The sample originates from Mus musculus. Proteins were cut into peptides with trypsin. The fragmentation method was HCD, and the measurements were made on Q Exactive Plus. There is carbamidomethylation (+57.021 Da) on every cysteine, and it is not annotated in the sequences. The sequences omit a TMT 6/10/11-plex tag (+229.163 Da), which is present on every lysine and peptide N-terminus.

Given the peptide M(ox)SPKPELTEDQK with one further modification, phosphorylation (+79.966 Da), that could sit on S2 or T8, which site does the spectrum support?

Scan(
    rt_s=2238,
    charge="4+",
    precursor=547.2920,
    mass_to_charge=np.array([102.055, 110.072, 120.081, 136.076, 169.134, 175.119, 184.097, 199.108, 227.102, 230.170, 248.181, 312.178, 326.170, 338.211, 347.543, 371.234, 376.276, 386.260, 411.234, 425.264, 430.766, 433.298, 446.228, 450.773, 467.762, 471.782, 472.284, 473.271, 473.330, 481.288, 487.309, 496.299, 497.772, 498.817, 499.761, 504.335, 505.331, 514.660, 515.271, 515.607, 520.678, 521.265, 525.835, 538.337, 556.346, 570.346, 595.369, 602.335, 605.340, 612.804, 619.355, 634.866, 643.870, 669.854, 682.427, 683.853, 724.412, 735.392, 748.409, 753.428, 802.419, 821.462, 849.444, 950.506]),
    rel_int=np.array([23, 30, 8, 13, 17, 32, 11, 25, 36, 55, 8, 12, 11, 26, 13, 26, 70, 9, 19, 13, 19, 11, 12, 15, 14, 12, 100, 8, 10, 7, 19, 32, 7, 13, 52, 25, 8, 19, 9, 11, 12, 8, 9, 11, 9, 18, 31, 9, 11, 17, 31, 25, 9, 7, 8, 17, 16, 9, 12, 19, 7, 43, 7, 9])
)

S2 is the site: M(ox)S(ph)PKPELTEDQK. Evidence: b4++ at 499.761, b6++ at 612.804 and y5+ at 849.444. Fits S2. Does not fit T8.

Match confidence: 99%
Annotation:
mz,ion
102.06,imm E
230.17,cleaved tag
376.28,y1+
446.23,b2-H3PO4+
450.77,b4-H3PO4++
487.31,y2-NH3+
499.76,b4++
504.34,y2+
602.34,y3-NH3+
612.80,b6++
619.36,y3+
748.41,y4+
849.44,y5+